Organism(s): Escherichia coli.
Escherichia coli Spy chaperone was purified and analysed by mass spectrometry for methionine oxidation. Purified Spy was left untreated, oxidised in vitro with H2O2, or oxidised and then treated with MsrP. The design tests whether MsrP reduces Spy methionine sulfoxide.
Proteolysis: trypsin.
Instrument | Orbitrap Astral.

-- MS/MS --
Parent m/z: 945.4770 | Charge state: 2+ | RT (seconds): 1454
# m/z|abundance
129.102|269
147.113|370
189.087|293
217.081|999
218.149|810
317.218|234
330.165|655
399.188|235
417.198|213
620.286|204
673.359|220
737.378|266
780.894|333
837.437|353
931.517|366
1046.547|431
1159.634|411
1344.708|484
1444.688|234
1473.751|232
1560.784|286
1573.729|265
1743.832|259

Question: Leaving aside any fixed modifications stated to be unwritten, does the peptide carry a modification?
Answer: The answer is no.

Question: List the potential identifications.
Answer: SELSEGQIDTLRDEVAK (very strong, 99%)

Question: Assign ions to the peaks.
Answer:
129.102: y1-H2O
147.113: y1
189.087: a2
217.081: b2
218.149: y2
317.218: y3
330.165: b3
399.188: b4-H2O
417.198: b4
737.378: y13(2+)
780.894: y14(2+)
837.437: y15(2+)
931.517: y8
1046.547: y9
1159.634: y10
1344.708: y12
1444.688: b13
1473.751: y13
1560.784: y14
1573.729: b14
1743.832: b16

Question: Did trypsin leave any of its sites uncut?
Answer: 1 left uncut: after R12.

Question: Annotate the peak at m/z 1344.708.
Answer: The peak at m/z 1344.708 belongs to y12, i.e. the last 12 residues (GQIDTLRDEVAK), charge 1+.

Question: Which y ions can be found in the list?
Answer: y1, y2, y3, y8, y9, y10, y12, y13, y14 and y15.